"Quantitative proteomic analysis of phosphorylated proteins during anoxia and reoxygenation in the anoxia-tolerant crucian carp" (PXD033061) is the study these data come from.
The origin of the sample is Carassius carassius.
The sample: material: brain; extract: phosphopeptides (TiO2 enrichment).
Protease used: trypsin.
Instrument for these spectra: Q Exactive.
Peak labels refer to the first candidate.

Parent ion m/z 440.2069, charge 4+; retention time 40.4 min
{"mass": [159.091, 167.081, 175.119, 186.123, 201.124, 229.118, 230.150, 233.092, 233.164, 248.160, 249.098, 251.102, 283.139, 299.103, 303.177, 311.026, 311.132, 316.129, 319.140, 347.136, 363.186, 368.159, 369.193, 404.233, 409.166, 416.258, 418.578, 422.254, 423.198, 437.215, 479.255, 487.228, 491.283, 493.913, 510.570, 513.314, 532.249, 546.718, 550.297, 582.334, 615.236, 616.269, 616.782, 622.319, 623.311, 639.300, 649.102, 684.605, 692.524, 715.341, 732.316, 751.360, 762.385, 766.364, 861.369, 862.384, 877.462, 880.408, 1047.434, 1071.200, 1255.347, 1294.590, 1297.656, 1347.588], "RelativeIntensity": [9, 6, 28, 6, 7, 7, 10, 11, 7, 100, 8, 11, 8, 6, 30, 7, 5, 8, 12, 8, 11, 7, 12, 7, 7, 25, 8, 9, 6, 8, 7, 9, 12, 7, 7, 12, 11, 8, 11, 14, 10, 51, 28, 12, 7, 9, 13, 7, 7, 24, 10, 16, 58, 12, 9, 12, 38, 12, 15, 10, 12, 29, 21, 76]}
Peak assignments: 248.160 (y2 +TK); 363.186 (y3 +D); 491.283 (y4 +K); 622.319 (y5 +M); 751.360 (y6 +E); 880.408 (y7 +E); 1294.590 (y10 +WEV); 493.913 (y12(3+) +GK); 532.249 (y13(3+) +D); 230.150 (y2-H2O); 862.384 (y7-H2O); 861.369 (b7-NH3); 251.102 (a2); 487.228 (DGKW internal); 159.091 (W immonium)
Interpretation: YDGKWEVEEMKDTK
Confidence: 0.99
Mods: none
Elemental formula: C77H116N18O27S
Calculated monoisotopic mass: 1756.7978 Da
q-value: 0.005
Residues the ladder does not order: G3-K4, W5-V7, T13-K14